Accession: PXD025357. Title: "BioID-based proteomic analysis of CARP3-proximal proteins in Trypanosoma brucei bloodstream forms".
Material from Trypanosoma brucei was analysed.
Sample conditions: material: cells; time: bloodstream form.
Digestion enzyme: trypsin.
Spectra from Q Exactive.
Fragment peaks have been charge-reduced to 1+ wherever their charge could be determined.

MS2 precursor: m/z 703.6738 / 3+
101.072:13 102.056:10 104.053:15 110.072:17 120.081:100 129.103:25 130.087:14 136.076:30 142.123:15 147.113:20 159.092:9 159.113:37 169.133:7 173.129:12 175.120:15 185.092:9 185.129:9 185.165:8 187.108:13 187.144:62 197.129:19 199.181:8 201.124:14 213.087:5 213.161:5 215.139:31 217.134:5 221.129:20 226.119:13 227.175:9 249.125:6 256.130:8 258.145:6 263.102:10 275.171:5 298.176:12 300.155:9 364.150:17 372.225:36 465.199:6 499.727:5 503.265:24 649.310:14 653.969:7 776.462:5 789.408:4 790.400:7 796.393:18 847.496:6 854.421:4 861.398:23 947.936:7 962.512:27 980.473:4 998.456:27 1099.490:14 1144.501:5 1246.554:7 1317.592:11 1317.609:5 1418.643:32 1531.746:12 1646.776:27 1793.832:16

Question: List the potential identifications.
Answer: ITTFDITAFTHGWDMPQK
Est. probability: 99%
Other contenders: none

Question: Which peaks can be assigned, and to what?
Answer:
101.072 → Imm-Q
104.053 → Imm-M
110.072 → Imm-H
120.081 → Imm-F
129.103 → y1-H2O
130.087 → y1-NH3
147.113 → y1
159.092 → Imm-W
187.144 → a2
197.129 → b2-H2O
215.139 → b2
221.129 → int TF-CO
226.119 → int PQ
249.125 → int TF
258.145 → y2-NH3
263.102 → int FD
275.171 → y2
298.176 → b3-H2O
364.150 → int TFD
372.225 → y3
465.199 → int TTFD
499.727 → y8^2
503.265 → y4
861.398 → y7
947.936 → y16^2
998.456 → y8
1099.490 → y9
1246.554 → y10
1317.609 → y11
1418.643 → y12
1531.746 → y13
1646.776 → y14
1793.832 → y15

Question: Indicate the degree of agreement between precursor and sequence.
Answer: From the calculated m/z, 703.6752, an error of -2.0 ppm follows.